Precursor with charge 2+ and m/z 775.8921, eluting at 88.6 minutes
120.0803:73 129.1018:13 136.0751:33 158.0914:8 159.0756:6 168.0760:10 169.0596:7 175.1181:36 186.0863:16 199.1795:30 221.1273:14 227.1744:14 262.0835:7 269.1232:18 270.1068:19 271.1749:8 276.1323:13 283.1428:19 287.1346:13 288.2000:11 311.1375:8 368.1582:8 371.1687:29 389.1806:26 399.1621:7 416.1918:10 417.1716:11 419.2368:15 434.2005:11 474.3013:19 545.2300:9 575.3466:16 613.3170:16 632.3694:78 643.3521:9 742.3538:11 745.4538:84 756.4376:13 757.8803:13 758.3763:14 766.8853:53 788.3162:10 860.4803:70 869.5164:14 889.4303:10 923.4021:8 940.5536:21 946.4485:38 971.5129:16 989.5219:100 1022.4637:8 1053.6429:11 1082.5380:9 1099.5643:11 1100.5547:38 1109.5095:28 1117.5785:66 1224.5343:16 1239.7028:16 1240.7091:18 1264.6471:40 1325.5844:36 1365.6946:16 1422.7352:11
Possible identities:
  QGTFQEDLGTSVLR (confident, 99%)
PTMs: none | Monoisotopic mass: 1549.7736 Da | Matched intensity: 62% | Cleavages seen: 11 of 13
What each peak is:
| m/z | ion |
|---|---|
| 120.0803 | imm F |
| 158.0914 | a2 |
| 159.0756 | internal GT |
| 168.0760 | b2-H2O |
| 169.0596 | b2-NH3 |
| 175.1181 | y1 |
| 186.0863 | b2 |
| 269.1232 | b3-H2O |
| 270.1068 | b3-NH3 |
| 271.1749 | y2-NH3 |
| 276.1323 | internal FQ |
| 287.1346 | b3 |
| 288.2000 | y2 |
| 416.1918 | b4-H2O |
| 417.1716 | b4-NH3 |
| 434.2005 | b4 |
| 474.3013 | y4 |
| 545.2300 | b5-NH3 |
| 575.3466 | y5 |
| 632.3694 | y6 |
| 745.4538 | y7 |
| 766.8853 | parent-H2O++ |
| 788.3162 | b7-H2O |
| 860.4803 | y8 |
| 971.5129 | y9-H2O |
| 989.5219 | y9 |
| 1099.5643 | y10-H2O |
| 1100.5547 | y10-NH3 |
| 1117.5785 | y10 |
| 1264.6471 | y11 |
| 1365.6946 | y12 |
Looks chimeric with: ILTDYGFEGHPFR, 2+, precursor 776.38. Ions: b2 227.1744, y3 419.2368, y5 613.3170, y7 889.4303, y8 946.4485, y9 1109.5095, y10 1224.5343, y11 1325.5844

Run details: Material from Mytilus edulis was analysed. Digestion enzyme: trypsin. Analysis was carried out on Q Exactive.